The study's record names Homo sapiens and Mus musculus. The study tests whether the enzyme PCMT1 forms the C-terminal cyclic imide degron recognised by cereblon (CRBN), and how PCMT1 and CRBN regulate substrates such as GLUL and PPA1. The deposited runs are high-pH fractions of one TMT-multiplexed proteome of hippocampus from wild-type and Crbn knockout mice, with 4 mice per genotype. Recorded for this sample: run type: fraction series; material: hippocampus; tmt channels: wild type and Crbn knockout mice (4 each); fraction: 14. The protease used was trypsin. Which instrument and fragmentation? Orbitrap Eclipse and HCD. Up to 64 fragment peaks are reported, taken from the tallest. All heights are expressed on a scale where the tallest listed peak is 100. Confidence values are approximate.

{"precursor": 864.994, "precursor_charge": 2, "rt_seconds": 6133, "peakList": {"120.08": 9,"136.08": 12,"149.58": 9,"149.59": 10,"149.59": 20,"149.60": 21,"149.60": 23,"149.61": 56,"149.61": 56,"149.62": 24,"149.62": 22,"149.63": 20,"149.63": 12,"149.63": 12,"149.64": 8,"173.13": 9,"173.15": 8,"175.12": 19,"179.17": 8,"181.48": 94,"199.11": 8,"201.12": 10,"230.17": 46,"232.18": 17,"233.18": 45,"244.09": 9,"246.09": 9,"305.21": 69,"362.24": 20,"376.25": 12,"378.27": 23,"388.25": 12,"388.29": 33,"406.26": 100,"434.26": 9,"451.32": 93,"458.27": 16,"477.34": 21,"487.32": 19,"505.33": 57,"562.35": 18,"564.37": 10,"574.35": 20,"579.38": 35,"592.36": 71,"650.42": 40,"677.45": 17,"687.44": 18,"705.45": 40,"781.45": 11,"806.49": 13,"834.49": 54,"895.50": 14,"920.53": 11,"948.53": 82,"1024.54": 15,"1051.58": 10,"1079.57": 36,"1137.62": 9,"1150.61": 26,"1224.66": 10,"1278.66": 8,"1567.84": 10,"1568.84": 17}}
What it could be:
- [+304.2071]-TVSLENMAQK[+304.2071] - 0.99
Modified residues: a TMTpro tag on the N-terminus and a TMTpro tag on K10 | Elemental formula: C62[13C]14H131N15[15N]4O23S | Backbone bonds with an ion: 9 of 9 | Source protein: Dystonin (Dst, Q91ZU6) | Location: 4985-4994 | Protein's organism: Mus musculus
Ions assigned:
b1: 406.26
y1: 451.32
b6: 948.53
b3: 592.36
tag ion: 305.21
b2: 505.33
b5: 834.49
y3: 650.42
b4: 705.45
b7: 1079.57
y2: 579.38
b8: 1150.61
a1: 378.27
a2: 477.34
b3-H2O: 574.35
b2-H2O: 487.32
y2-NH3: 562.35
b4-H2O: 687.44
a4: 677.45
y6: 1024.54
y5: 895.50
a5: 806.49
y4: 781.45
a6: 920.53
int(SL): 201.12
y8: 1224.66
a3: 564.37
a7: 1051.58
int(SL-CO): 173.13
int(NM): 246.09
y7: 1137.62
int(EN): 244.09
b9: 1278.66